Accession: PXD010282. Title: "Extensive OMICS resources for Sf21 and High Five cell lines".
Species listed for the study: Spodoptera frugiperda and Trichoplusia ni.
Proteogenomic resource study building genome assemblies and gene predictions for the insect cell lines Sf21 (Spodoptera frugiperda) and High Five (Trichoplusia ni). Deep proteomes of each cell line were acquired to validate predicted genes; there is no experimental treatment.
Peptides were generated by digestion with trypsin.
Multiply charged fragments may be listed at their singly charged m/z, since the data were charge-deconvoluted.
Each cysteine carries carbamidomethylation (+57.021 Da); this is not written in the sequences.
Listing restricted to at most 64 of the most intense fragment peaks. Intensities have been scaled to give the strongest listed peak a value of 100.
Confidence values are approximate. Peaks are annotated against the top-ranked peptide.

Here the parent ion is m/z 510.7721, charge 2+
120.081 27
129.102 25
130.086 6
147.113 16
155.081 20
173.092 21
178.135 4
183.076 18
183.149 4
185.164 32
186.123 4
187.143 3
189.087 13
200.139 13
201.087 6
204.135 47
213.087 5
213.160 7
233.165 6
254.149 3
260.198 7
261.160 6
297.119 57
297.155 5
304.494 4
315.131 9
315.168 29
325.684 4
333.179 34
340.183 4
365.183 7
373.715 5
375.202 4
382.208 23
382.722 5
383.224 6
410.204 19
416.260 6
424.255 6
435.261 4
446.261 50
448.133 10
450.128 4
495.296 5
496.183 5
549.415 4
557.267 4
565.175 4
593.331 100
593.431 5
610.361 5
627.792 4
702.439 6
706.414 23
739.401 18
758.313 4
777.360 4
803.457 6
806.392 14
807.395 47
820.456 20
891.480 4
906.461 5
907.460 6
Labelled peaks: 147.113 y1+ +K; 204.135 y2+ +G; 333.179 y3+ +E; 446.261 y4+ +L; 593.331 y5+ +F; 706.414 y6+ +L; 820.456 y7+ +N; 201.087 b2+ +EA; 315.131 b3+ +N; 129.102 y1-H2O+; 130.086 y1-NH3+; 186.123 y2-H2O+; 315.168 y3-H2O+; 183.076 b2-H2O+; 297.119 b3-H2O+; 410.204 b4-H2O+; 557.267 b5-H2O+; 173.092 a2+; 233.165 LF-CO internal; 261.160 LF internal; 375.202 NLF internal; 120.081 immonium F
Putative peptide: EANLFLEGK (99%)
PTMs: none; Elemental formula: C46H73N11O15; Precursor mass error: +0.9 ppm; Intensity explained: 60%; Bond coverage: 7 of 8; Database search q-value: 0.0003; Observed mass: 1019.530 Da